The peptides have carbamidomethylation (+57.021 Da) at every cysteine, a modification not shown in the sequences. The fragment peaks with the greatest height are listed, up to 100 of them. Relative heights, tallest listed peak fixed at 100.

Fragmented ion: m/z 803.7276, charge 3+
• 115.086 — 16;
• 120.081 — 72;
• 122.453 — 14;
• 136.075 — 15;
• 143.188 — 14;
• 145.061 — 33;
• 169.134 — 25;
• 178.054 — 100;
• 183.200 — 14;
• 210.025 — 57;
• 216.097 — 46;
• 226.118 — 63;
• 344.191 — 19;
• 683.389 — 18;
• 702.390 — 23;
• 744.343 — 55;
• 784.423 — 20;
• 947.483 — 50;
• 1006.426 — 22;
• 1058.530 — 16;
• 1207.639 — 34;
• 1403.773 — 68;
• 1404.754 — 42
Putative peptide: SGAFDDSTPQPVFIYTTANHIK
Assignment confidence: 90%
Other possibilities: n/a
Formula: C109H161N27O35
Calculated mass: 2408.1648 Da
Matched intensity: 55%
Neutral mass: 2408.161 Da
Residues whose order the peaks leave open: S1-G2, F4-Q10, P11-V12, F13-I14, T17-K22
Fragment assignments:
* 120.081 = imm F
* 136.075 = imm Y
* 145.061 = b(2)
* 216.097 = b(3)
* 226.118 = int PQ
* 683.389 = y(6)
* 702.390 = y(12)++
* 784.423 = y(7)
* 947.483 = y(8)
* 1006.426 = b(10)
* 1207.639 = y(10)
* 1403.773 = y(12)

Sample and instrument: The protein sample was treated with trypsin for digestion. Spectra were recorded on Q Exactive using HCD fragmentation.